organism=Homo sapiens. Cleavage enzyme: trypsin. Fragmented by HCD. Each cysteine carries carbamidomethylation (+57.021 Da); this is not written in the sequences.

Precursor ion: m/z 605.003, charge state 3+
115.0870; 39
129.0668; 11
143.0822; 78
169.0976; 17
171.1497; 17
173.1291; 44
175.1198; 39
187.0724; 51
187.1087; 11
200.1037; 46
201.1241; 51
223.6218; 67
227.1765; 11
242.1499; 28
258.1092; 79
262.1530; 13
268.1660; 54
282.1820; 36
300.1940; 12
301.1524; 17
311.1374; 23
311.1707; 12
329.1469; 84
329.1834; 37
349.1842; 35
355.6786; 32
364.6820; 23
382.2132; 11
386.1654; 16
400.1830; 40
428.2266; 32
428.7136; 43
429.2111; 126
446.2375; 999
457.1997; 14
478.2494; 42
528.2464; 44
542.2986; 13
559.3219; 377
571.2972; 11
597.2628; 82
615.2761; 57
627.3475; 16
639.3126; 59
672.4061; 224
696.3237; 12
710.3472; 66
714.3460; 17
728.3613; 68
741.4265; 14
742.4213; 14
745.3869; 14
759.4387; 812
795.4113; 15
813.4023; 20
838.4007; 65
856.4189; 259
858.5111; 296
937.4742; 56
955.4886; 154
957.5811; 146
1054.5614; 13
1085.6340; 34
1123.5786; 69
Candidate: AAGEAGASLQVVSLLPSSR [confident]
Modified residues: none
Molecular formula: C77H133N23O27
Share of listed intensity explained: 92%
Precursor neutral mass: 1811.987 Da
Residues whose order the peaks leave open: G6-A7
Matched peaks: 446.2375 = y4, 759.4387 = y7, 559.3219 = y5, 858.5111 = y8, 856.4189 = b10, 672.4061 = y6, 955.4886 = b11, 957.5811 = y9, 429.2111 = y4-NH3, 329.1469 = b4, 597.2628 = b8-H2O, 258.1092 = int(AGE), 143.0822 = b2, 1123.5786 = b13-H2O, 728.3613 = b9, 223.6218 = y4^2, 710.3472 = b9-H2O, 838.4007 = b10-H2O, 615.2761 = b8, 937.4742 = b11-H2O, 187.0724 = int(GE), 201.1241 = int(SL), 200.1037 = b3, 528.2464 = b7, 173.1291 = int(SL-CO), 400.1830 = b5, 115.0870 = a2, 175.1198 = y1, 329.1834 = int(SLQ), 282.1820 = int(VSL-H2O), 349.1842 = y3, 1085.6340 = y10, 428.2266 = y4-H2O, 242.1499 = int(LQ), 311.1374 = b4-H2O, 169.0976 = int(VS-H2O), 301.1524 = a4, 741.4265 = y7-H2O, 542.2986 = y5-NH3, 262.1530 = y2, 1054.5614 = b12, 300.1940 = int(VSL), 311.1707 = int(SLQ-H2O), 129.0668 = int(AG), 227.1765 = int(LL), 187.1087 = int(VS)